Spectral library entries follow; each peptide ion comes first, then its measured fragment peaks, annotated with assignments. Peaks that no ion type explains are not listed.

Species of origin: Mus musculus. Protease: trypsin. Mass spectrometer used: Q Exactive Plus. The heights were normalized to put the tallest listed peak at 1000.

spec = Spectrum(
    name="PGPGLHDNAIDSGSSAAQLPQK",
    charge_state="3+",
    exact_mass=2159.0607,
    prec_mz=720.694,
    mz=[155.081, 200.103, 203.065, 226.118, 258.144, 372.224, 394.687, 421.691, 422.239, 430.204, 485.308, 544.262, 559.297, 613.366, 674.320, 684.404, 755.438, 788.364, 831.408, 859.405, 929.501, 972.488, 986.522, 1073.563, 1087.521, 1188.580, 1231.567],
    intensity=[80, 35, 39, 264, 40, 1000, 64, 34, 71, 114, 243, 74, 79, 94, 66, 368, 235, 37, 60, 363, 119, 162, 156, 129, 113, 190, 41],
    ann=["b2", "int AQ", "int DS", "int PQ", "y2-NH3", "y3", "b8++", "b9-NH3++", "b5", "b9++", "y4", "b11++", "b6", "y5", "b7", "y6", "y7", "b8", "a9", "b9", "y9", "b10", "y10", "y11", "b11", "y12", "b13"]
)
Chance of being right: 99%

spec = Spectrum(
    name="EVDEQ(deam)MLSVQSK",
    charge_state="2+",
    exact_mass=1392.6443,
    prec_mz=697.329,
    mz=[102.055, 129.102, 147.112, 187.107, 200.139, 201.123, 211.107, 215.101, 217.081, 228.134, 229.118, 234.144, 241.081, 245.076, 259.091, 326.134, 344.191, 345.175, 356.108, 362.203, 374.118, 455.174, 461.270, 505.157, 548.303, 584.220, 602.225, 661.386, 792.428, 903.460, 921.460, 1050.504, 1165.539],
    intensity=[230, 263, 160, 53, 75, 1000, 235, 66, 148, 54, 64, 214, 60, 454, 59, 261, 191, 246, 75, 271, 286, 55, 212, 85, 662, 79, 53, 530, 484, 58, 245, 150, 278],
    ann=["a1", "y1-H2O", "y1", "int SV", "int VQ-CO", "a2", "b2-H2O", "int VD", "int DE-CO", "int VQ", "b2", "y2", "int EQ(deam)-H2O", "int DE", "int EQ(deam)", "b3-H2O", "y3-H2O", "y3-NH3", "int DEQ(deam)-H2O", "y3", "int DEQ(deam)", "b4-H2O", "y4", "int DEQ(deam)M", "y5", "b5-H2O", "b5", "y6", "y7", "y8-H2O", "y8", "y9", "y10"]
)
Chance of being right: 99%